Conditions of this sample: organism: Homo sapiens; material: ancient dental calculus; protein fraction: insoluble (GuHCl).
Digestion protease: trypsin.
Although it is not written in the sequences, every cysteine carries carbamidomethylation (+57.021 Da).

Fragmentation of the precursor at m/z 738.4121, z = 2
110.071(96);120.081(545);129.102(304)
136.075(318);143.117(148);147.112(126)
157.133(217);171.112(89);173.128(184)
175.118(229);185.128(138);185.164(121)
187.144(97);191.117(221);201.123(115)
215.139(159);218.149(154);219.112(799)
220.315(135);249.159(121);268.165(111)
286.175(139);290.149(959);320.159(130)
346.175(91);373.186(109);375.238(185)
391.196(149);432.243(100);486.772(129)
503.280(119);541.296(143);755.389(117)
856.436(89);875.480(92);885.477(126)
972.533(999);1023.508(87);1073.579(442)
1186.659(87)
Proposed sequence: FAAITPSATLAVDAK
Assignment confidence: 99%
Mods: none
Formula: C67H110N16O21
Monoisotopic mass: 1474.8031 Da
Precursor error: +4.4 ppm
Bond coverage: 9 of 14
Fragment ions:
110.071(96) none;120.081(545) Imm-F;129.102(304) y1-H2O+
136.075(318) none;143.117(148) AV-CO internal;147.112(126) y1+
157.133(217) AI-CO internal;171.112(89) AV internal;173.128(184) none
175.118(229) none;185.128(138) AI internal;185.164(121) none
187.144(97) IT-CO internal;191.117(221) a2+;201.123(115) y2-NH3+
215.139(159) IT internal;218.149(154) y2+;219.112(799) b2+
220.315(135) none;249.159(121) none;268.165(111) AIT-H2O internal
286.175(139) AIT internal;290.149(959) b3+;320.159(130) none
346.175(91) none;373.186(109) none;375.238(185) none
391.196(149) none;432.243(100) y4+;486.772(129) y10++
503.280(119) y5+;541.296(143) PSATLA internal;755.389(117) none
856.436(89) none;875.480(92) y9+;885.477(126) none
972.533(999) y10+;1023.508(87) none;1073.579(442) y11+
1186.659(87) y12+